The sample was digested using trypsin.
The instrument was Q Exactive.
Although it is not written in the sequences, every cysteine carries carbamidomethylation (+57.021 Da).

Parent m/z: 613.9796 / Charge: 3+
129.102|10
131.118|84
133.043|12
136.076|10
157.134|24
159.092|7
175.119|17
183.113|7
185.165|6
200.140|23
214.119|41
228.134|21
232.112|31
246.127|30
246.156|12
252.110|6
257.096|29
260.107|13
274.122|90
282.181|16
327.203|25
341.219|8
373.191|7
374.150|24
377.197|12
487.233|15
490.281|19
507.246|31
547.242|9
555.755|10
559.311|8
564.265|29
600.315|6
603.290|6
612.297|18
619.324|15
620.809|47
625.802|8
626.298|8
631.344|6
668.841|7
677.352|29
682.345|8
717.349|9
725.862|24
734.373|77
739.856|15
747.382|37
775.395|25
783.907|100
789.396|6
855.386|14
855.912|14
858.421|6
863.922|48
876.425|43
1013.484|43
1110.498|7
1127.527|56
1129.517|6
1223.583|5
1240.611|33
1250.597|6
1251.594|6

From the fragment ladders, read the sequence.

A precursor at m/z 613.9796 with charge 3+ means a neutral mass of 1838.917 Da.

y series, C-terminal residue first, counted from water plus a proton (19.018):
y1 175.119: +156.101 = R
y2 246.156: +71.037 = A
y3 377.197: +131.041 = M
y4 490.281: +113.084 = L/I
y5 619.324: +129.043 = E
y6 747.382: +128.058 = Q
y7 876.425: +129.043 = E
y8 1013.484: +137.059 = H
y9 1127.527: +114.043 = N
y10 1240.611: +113.084 = L/I
From the final y ion to the full peptide (MH+): 599.31 = unidentified residues

Reading the b ions from the N-terminus, with a proton (1.007) as the start:
b2 274.122: +273.115 = a gap, perhaps C(+57.02) + L/I, or S + W
b3 373.191: +99.069 = V
b4 487.233: +114.042 = N
b5 600.315: +113.082 = L/I

Sequence with mass gaps: [273.115]VNLLNHEQELMAR. Leu and Ile weigh the same, so both are written L.

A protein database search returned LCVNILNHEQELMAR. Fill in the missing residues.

273.115 = LC(cam) (calculated 273.115)
Whole peptide: calculated 1838.913 Da, measured 1838.917.

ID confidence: 99%
Labelled peaks: 133.043 (Imm-C(cam)), 175.119 (y_1), 200.140 (int. NI-CO), 214.119 (int. VN), 228.134 (int. NI), 232.112 (int. CV-CO), 246.127 (a_2), 246.156 (y_2), 252.110 (int. NH), 260.107 (int. CV), 274.122 (b_2), 327.203 (int. VNI), 341.219 (int. NIL), 373.191 (b_3), 374.150 (int. CVN), 377.197 (y_3), 487.233 (b_4), 490.281 (y_4), 507.246 (y_8²⁺), 555.755 (y_9-NH3²⁺), 564.265 (y_9²⁺), 600.315 (b_5), 612.297 (y_10-NH3²⁺), 619.324 (y_5), 620.809 (y_10²⁺), 668.841 (y_11-NH3²⁺), 677.352 (y_11²⁺), 725.862 (y_12-NH3²⁺), 734.373 (y_12²⁺), 747.382 (y_6), 775.395 (y_13-NH3²⁺), 783.907 (y_13²⁺), 858.421 (y_7-H2O), 863.922 (y_14²⁺), 876.425 (y_7), 1013.484 (y_8), 1110.498 (y_9-NH3), 1127.527 (y_9), 1223.583 (y_10-NH3), 1240.611 (y_10)